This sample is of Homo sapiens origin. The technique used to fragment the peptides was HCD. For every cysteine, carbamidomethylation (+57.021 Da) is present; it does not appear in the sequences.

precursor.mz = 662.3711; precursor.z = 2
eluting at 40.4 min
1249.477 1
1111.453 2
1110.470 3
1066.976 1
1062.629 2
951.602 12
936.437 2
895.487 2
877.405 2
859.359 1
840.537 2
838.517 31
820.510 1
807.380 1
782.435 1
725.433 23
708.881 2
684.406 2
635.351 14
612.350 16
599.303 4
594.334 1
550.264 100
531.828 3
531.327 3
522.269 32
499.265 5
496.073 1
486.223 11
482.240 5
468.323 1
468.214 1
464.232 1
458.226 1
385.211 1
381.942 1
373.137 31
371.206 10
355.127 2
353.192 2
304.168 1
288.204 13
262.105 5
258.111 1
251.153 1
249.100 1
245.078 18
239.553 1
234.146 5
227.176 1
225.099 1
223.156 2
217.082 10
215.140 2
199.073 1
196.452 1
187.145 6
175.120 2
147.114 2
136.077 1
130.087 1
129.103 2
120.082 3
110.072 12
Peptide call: DEQILLLQHSK - 99%
Intensity explained: 51%
Bond coverage: 9 of 10
Protein: PALM2-AKAP2 fusion protein (PALM2AKAP2, Q9Y2D5)
Neutral mass: 1322.728 Da
Ion assignments: 110.072 = imm(H) | 129.103 = y1-H2O+ | 130.087 = y1-NH3+ | 147.114 = y1+ | 217.082 = a2+ | 225.099 = internal HS | 227.176 = internal IL | 234.146 = y2+ | 245.078 = b2+ | 258.111 = internal EQ | 353.192 = y3-H2O+ | 355.127 = b3-H2O+ | 371.206 = y3+ | 373.137 = b3+ | 458.226 = a4+ | 468.214 = b4-H2O+ | 468.323 = internal QILL | 482.240 = y4-NH3+ | 486.223 = b4+ | 499.265 = y4+ | 531.327 = y9-H2O++ | 531.828 = y9-H2O++ 13C | 594.334 = y5-H2O+ | 599.303 = b5+ | 612.350 = y5+ | 725.433 = y6+ | 820.510 = y7-H2O+ | 838.517 = y7+ | 951.602 = y8+ | 1062.629 = y9-NH3+